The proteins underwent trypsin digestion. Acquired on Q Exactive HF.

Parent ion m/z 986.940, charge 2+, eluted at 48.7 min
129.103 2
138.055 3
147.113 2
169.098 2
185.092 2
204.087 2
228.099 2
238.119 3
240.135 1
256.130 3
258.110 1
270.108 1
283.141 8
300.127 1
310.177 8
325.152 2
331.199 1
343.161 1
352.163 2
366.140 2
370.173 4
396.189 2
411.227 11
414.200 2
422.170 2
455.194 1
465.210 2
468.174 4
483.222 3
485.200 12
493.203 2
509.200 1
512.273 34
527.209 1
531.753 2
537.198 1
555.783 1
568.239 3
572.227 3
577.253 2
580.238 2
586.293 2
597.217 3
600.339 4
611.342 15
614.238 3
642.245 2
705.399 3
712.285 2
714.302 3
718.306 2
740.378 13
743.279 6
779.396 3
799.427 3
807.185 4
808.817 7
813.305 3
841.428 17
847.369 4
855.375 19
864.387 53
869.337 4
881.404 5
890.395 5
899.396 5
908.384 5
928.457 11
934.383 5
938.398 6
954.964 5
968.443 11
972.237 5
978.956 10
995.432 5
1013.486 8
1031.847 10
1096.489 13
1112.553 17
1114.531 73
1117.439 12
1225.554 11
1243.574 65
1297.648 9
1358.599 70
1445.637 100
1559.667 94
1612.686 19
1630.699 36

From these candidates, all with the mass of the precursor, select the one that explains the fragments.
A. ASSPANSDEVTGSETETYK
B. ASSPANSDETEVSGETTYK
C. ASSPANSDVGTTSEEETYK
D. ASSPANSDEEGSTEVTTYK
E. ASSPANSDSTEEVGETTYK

Candidate D: ASSPANSDEEGSTEVTTYK. Matched ions (b and y): 12 for A, 14 for B, 11 for C, 17 for D and 12 for E.

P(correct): 0.99
Peaks accounted for:
mz,ion
147.113,y1+
310.177,y2+
411.227,y3+
512.273,y4+
611.342,y5+
740.378,y6+
841.428,y7+
928.457,y8+
1114.531,y10+
1243.574,y11+
1358.599,y12+
1445.637,y13+
1559.667,y14+
1630.699,y15+
864.387,y16++
343.161,b4+
414.200,b5+
129.103,y1-H2O+
1225.554,y11-H2O+
1612.686,y15-H2O+
855.375,y16-H2O++
899.396,y17-NH3++
228.099,b3-H2O+
325.152,b4-H2O+
396.189,b5-H2O+
712.285,b8-H2O+
169.098,internal-PA
185.092,internal-SP
238.119,internal-SPA-H2O
256.130,internal-SPA
283.141,internal-PAN
370.173,internal-SPAN
485.200,internal-PANSD